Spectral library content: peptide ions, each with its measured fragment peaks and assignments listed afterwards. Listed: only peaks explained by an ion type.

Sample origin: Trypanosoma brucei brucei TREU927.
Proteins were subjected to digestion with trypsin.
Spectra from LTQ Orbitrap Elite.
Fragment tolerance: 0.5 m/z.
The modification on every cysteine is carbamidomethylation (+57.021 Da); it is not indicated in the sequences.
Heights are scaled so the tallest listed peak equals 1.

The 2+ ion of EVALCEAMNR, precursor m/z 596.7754
201.14[0.088] [a2]  229.11[0.119] [b2]  282.06[0.119] [b3-H2O]  289.21[0.215] [y2]  300.25[0.088] [b3]  385.32[0.054] [a4]  390.65[0.100] [y6++]  395.26[0.277] [b4-H2O]
396.31[0.045] [b4-H2O M+1]  403.26[0.061] [y3-NH3]  413.26[0.094] [b4]  420.22[0.265] [y3]  421.20[0.048] [y3 M+1]  447.32[0.237] [y7++]  474.21[0.083] [y4-NH3]  482.89[0.403] [y8++]
491.29[0.407] [y4]  492.22[0.065] [y4 M+1]  555.25[0.144] [b5-H2O]  573.20[0.078] [b5]  587.86[0.102] [p-H2O++]  620.25[0.574] [y5]  621.28[0.151] [y5 M+1]  684.27[0.057] [b6-H2O]
702.22[0.080] [b6]  755.47[0.111] [b7-H2O]  756.38[0.029] [b7-H2O M+1]  762.40[0.048] [y6-H2O]  763.29[0.122] [y6-NH3]  773.50[0.030] [b7]  780.31[1.000] [y6]  781.32[0.237] [y6 M+1]
893.49[0.208] [y7]  894.49[0.079] [y7 M+1]  904.55[0.044] [b8]  964.49[0.203] [y8]  965.49[0.108] [y8 M+1]
Certainty: 99%

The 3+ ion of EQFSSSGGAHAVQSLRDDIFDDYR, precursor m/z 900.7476
338.14[0.455] [y2]  387.14[0.045] [b3-H2O]  453.23[0.047] [y3]  772.11[0.090] [y12++]  815.46[0.385] [y22+++]  828.53[0.053] [y6]  857.24[0.138] [y14++]  925.69[0.156] [y15++]
936.90[0.049] [b18++]  943.46[0.043] [y7]  944.47[0.030] [y7 M+1]  970.47[0.054] [b10-H2O]  988.40[0.032] [b10]  989.83[0.114] [y17++]  1018.19[0.274] [y18++]  1058.46[0.043] [y8]
1059.41[0.043] [b11]  1061.74[0.307] [y19++]  1105.38[0.269] [y20++]  1148.79[0.247] [y21++]  1173.29[1.000] [b22-H2O++]  1182.36[0.641] [b22++]  1222.39[0.419] [y22++]
Certainty: 99%

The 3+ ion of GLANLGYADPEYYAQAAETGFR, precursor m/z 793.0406
379.26[0.199] [y3]  452.31[0.141] [b5-NH3]  480.29[0.266] [y4]  609.43[0.333] [y5]  632.85[0.100] [b12++]  680.45[0.703] [y6]  681.52[0.097] [y6 M+1]  714.50[0.172] [b13++]
751.47[0.350] [y7]  752.37[0.212] [y7 M+1]  760.39[0.093] [b8]  844.90[0.151] [y15++]  849.63[1.000] [b16++]  875.53[0.163] [b9]  876.45[0.101] [b9 M+1]  879.56[0.118] [y8]
884.92[0.168] [b17++]  946.23[0.399] [y17-H2O++]  950.44[0.137] [y9]  955.19[0.188] [y17++]  1000.29[0.255] [b19++]  1019.71[0.337] [b20-H2O++]  1068.89[0.097] [y19++]  1498.86[0.156] [b14]
Certainty: 99%

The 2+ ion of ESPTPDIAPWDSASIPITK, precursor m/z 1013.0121
397.21[0.130] [b4-H2O]  458.33[0.531] [y4]  459.43[0.095] [y4 M+1]  571.48[0.050] [y5]  609.40[0.082] [b6-H2O]  658.57[0.066] [y6]  722.42[0.216] [b7-H2O]  740.40[0.148] [b7]
741.44[0.039] [b7 M+1]  793.48[0.165] [b8-H2O]  794.53[0.064] [b8-H2O M+1]  806.14[0.469] [y15++]  811.63[0.133] [b8]  812.56[0.054] [b8 M+1]  816.56[0.133] [y8]  817.73[0.054] [y8 M+1]
896.34[0.103] [y17-H2O++]  905.26[0.946] [y17++]  931.66[0.036] [y9]  1117.71[0.051] [y10]  1214.76[1.000] [y11]  1215.75[0.550] [y11 M+1]  1285.80[0.558] [y12]  1286.84[0.365] [y12 M+1]
1497.01[0.043] [y14-NH3]  1549.91[0.094] [b15-H2O]  1550.82[0.086] [b15-H2O M+1]  1567.88[0.150] [b15]  1568.88[0.138] [b15 M+1]  1610.99[0.170] [y15]  1612.04[0.083] [y15 M+1]
Certainty: 99%